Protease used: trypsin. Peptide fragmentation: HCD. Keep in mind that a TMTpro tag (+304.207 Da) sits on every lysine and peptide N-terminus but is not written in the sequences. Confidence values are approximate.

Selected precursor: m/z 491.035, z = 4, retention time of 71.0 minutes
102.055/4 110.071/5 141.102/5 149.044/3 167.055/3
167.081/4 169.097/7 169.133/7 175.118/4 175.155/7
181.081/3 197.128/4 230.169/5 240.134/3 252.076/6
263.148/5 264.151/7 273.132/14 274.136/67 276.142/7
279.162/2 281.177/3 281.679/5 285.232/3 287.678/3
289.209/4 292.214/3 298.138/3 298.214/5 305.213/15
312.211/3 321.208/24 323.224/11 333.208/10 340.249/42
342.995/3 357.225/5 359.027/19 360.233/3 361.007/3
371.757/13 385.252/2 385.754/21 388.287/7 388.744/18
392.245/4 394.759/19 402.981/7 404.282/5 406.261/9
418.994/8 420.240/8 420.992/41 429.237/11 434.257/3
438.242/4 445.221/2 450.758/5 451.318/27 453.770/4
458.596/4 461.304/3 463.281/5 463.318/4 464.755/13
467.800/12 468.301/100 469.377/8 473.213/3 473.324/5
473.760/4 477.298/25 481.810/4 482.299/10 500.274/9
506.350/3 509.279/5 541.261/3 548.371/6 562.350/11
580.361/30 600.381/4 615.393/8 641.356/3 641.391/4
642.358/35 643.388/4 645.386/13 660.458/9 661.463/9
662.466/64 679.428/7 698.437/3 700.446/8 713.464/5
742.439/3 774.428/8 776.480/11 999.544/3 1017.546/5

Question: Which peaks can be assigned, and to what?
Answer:
- 451.32: y1
- 580.36: y2
- 679.43: y3
- 776.48: y4
- 388.74: y4^2+
- 406.26: b1
- 477.30: b2
- 645.39: b4
- 774.43: b5
- 1017.55: b8
- 562.35: y2-H2O
- 281.68: y2-H2O^2+
- 999.54: b8-H2O
- 102.06: Imm-E
- 305.21: tag ion

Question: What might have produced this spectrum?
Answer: TAPAETAAPAPVEK
Confidence: 99%

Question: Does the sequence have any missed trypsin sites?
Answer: The peptide contains none.

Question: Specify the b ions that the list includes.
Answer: b1, b2, b4, b5 and b8.

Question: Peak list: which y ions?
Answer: y1, y2, y3 and y4.

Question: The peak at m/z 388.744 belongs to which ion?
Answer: The peak at m/z 388.744 is assigned to y4^2+, which represents the last 4 residues (PVEK), charge 2+.